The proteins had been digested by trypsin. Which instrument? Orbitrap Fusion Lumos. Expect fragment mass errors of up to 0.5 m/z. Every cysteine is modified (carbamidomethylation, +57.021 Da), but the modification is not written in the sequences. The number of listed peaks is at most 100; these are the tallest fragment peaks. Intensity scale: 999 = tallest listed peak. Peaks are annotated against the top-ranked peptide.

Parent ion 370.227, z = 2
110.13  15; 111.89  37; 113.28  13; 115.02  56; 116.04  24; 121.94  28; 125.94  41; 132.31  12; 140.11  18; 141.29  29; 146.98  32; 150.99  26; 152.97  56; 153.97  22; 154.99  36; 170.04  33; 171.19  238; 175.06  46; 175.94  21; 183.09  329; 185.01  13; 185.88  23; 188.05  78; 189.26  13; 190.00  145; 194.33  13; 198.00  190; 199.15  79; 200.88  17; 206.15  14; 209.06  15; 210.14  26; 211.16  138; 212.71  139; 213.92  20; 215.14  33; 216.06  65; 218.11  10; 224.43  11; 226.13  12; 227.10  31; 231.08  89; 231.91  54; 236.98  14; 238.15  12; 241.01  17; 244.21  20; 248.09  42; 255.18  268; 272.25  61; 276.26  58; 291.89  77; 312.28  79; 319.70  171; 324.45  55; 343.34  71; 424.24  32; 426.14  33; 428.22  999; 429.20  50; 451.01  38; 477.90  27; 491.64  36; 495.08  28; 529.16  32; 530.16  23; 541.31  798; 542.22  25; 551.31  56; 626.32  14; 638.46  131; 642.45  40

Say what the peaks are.
y2	272.25
y4	428.22
y5	541.31
y6	638.46
y6++	319.70
b2	199.15
b3	312.28
y2-NH3	255.18
a2	171.19
y4 isotope	429.20
y5 isotope	542.22

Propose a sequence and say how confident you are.
TPLGVPR, very likely

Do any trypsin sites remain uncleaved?
No site was missed.

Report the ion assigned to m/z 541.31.
m/z 541.31 is identified as y5, representing the last 5 residues (LGVPR), charge 1+.